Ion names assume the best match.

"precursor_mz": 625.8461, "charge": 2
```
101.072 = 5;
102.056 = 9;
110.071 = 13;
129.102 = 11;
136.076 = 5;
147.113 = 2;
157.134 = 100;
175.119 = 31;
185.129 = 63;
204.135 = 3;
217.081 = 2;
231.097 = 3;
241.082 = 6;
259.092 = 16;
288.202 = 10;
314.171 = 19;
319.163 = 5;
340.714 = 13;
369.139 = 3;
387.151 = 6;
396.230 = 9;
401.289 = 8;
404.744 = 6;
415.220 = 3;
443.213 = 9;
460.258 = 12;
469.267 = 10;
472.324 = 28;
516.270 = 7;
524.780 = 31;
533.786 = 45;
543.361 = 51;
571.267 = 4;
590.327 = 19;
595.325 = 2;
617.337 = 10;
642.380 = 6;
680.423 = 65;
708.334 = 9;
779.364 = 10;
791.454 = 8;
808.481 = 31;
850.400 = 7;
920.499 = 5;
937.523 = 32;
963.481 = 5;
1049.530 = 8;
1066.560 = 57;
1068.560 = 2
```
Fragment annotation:
mz,ion
101.07,Q immonium
102.06,E immonium
110.07,H immonium
157.13,a(2)
175.12,y(1)
185.13,b(2)
231.10,internal EE-CO
241.08,internal EE-H2O
259.09,internal EE
288.20,y(2)
314.17,b(3)
340.71,y(6)^2
369.14,internal EEQ-H2O
387.15,internal EEQ
396.23,y(7)-NH3^2
401.29,y(3)
404.74,y(7)^2
415.22,a(4)
443.21,b(4)
460.26,y(8)-H2O^2
469.27,y(8)^2
472.32,y(4)
524.78,y(9)-H2O^2
533.79,y(9)^2
543.36,y(5)
571.27,b(5)
590.33,y(10)^2
617.34,prec-NH3^2
680.42,y(6)
708.33,b(6)
779.36,b(7)
791.45,y(7)-NH3
808.48,y(7)
850.40,b(8)
920.50,y(8)-NH3
937.52,y(8)
963.48,b(9)
1049.53,y(9)-NH3
1066.56,y(9)
Top candidate: AIEEQHAALLR
Match probability: 0.99
Modifications: none
Chemical formula: C54H91N17O17
Precursor error: -0.2 ppm
Matched intensity: 95%
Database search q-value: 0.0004
From protein: Spectrin alpha chain, erythrocytic 1 (Spta1, P08032)
Organism: Mus musculus
Measured neutral mass: 1249.678 Da
Order not shown by the fragments: none

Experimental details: In terms of species, the sample is from Mus musculus. Sample details: material: brain. Enzyme: trypsin. These spectra were measured on Q Exactive.